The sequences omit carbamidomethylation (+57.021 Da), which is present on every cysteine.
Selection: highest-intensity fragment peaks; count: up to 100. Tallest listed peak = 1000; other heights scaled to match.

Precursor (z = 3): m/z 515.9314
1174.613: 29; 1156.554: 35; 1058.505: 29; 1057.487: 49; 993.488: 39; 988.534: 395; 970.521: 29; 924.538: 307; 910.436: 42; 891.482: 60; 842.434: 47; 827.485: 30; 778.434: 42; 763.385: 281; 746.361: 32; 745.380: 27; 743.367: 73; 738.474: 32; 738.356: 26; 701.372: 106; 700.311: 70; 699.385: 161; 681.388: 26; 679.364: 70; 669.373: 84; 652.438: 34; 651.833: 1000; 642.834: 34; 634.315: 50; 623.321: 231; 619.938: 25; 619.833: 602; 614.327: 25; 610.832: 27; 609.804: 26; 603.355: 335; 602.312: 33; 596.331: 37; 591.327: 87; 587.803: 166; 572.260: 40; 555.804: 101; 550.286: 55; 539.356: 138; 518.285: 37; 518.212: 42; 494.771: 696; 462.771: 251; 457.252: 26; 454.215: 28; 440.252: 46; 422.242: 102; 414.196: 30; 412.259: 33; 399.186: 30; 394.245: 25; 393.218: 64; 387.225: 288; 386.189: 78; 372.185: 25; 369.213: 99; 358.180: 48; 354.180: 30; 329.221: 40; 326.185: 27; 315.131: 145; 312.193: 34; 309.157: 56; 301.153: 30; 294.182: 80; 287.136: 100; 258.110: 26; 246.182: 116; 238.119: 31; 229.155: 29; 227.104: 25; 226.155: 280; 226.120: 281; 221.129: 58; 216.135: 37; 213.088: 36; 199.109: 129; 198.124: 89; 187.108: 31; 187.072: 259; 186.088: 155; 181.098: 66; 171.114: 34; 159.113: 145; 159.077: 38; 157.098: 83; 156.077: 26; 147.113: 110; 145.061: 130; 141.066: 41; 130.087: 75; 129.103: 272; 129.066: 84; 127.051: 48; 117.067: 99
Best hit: GSVGAGEPKCPLM[+15.9949]VK
Assignment confidence: very high, 99%
Modified residues: oxidation on M13
Formula: C65H112N18O21S2
Calculated mass: 1544.7691 Da
Precursor mass error: +2.1 ppm
Share of listed intensity explained: 78%
Fragment assignments:
ion	m/z
y1	147.113
y2	246.182
y3	393.218
y5	603.355
y6	763.385
y7	891.482
y8	988.534
y8++	494.771
y10++	587.803
y11++	623.321
y12++	651.833
y13++	701.372
b2	145.061
b4	301.153
b5	372.185
y1-H2O	129.103
y1-NH3	130.087
y2-NH3	229.155
y3-CH4SO	329.221
y5-CH4SO	539.356
y6-CH4SO	699.385
y6-NH3	746.361
y7-CH4SO	827.485
y8-CH4SO	924.538
y8-CH4SO++	462.771
y9-H2O++	550.286
y10-CH4SO++	555.804
y11-CH4SO++	591.327
y12-CH4SO++	619.833
y12-H2O++	642.834
y13-CH4SO++	669.373
b2-H2O	127.051
b3-H2O	226.120
b5-H2O	354.180
a2	117.067
a3	216.135
int. GA	129.066
int. VG	157.098
int. GE-CO	159.077
int. SV-CO	159.113
int. GAG	186.088
int. GE	187.072
int. SV	187.108
int. EP-CO	199.109
int. PK	226.155
int. EP	227.104
int. AGE	258.110
int. GAGE	315.131
int. PLM[+15.9949]	358.180
int. PKC	386.189
int. PLM[+15.9949]V	457.252
int. CPLM[+15.9949]	518.212

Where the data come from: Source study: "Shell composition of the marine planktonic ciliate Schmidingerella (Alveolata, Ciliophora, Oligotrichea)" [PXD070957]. The study identifies the proteins that make up the shell of the tintinnid ciliate Schmidingerella. Shells from a monoclonal culture were digested with different proteases, and the peptides were sequenced de novo by tandem MS and matched to a single-cell transcriptome-derived reference proteome. Digest samples differ only in the protease used, with no biological replication. Experimental condition: organism: Schmidingerella; strain: SPMC 176; material: shells; medium: artificial seawater with f/2 medium, fed Heterocapsa triquetra and Isochrysis galbana; extract: proteinase K then trypsin digest. Proteolysis: trypsin. MS/MS on Q Exactive, fragmentation by HCD.